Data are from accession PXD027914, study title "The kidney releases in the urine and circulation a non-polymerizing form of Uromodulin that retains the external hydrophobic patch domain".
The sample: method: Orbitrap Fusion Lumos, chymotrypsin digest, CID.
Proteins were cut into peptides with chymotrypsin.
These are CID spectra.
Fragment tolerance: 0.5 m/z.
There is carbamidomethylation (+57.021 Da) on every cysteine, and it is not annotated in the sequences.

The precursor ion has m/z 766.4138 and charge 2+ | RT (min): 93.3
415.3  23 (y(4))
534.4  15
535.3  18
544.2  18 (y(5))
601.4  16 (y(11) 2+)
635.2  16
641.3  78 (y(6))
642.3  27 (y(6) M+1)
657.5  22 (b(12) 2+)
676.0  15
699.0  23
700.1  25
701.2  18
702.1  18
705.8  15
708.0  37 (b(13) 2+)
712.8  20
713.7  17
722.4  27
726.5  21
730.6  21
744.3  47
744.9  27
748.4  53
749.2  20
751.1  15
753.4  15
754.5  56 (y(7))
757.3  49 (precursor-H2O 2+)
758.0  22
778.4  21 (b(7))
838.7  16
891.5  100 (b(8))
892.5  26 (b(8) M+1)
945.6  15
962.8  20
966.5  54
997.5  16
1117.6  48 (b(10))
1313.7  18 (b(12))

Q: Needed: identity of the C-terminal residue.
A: V = valine.

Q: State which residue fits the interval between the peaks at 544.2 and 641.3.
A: With a residue mass of 97.1, proline (P) matches the gap of 97.1.

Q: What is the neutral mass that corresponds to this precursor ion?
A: A neutral mass of 1530.813 Da follows from (m/z − 1.00728) × 2.

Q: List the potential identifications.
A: GCLVKGYLPEPVTV
Match probability: 99%

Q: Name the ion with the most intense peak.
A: Peak at m/z 891.5, assigned b(8): the first 8 residues (GCLVKGYL), charge 1+.